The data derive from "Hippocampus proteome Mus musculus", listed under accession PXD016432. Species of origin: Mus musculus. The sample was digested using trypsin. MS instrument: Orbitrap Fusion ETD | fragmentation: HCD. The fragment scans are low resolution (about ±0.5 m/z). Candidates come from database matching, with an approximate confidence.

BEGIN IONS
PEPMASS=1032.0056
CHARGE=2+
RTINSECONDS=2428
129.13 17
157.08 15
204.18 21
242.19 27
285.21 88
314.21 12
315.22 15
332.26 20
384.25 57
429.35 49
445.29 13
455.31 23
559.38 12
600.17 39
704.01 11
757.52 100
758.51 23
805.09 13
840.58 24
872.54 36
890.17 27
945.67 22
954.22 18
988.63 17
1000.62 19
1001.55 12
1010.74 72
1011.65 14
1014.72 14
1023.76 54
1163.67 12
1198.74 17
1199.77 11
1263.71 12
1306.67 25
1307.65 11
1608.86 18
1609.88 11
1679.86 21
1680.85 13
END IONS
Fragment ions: 204.18 y2, 332.26 y3, 445.29 y4, 559.38 y5, 757.52 y7, 872.54 y8, 1000.62 y9, 1163.67 y10, 704.01 y12 2+, 1608.86 y14, 805.09 y14 2+, 1679.86 y15, 840.58 y15 2+, 890.17 y16 2+, 954.22 y17 2+, 157.08 b1, 285.21 b2, 384.25 b3, 455.31 b4, 1306.67 b11, 314.21 y3-H2O, 315.22 y3-NH3, 129.13 a1 or y1-H2O, 758.51 y7 isotope, 1001.55 y9 isotope, 1307.65 b11 isotope, 1609.88 y14 isotope, 1680.85 y15 isotope
ID: [+43.0058]-LQVASDENYKDPTNLQGK
Confidence: highly likely, 90%
Elemental formula: C87H139N25O33; Matched intensity: 66%; Bond coverage: 13 of 17; From protein: Spectrin alpha chain, non-erythrocytic 1 (Sptan1, P16546); Location: 64-81; Observed mass: 2061.997 Da; Stretches of unproven order: S5-D6, E7-N8, P12-T13, G17-K18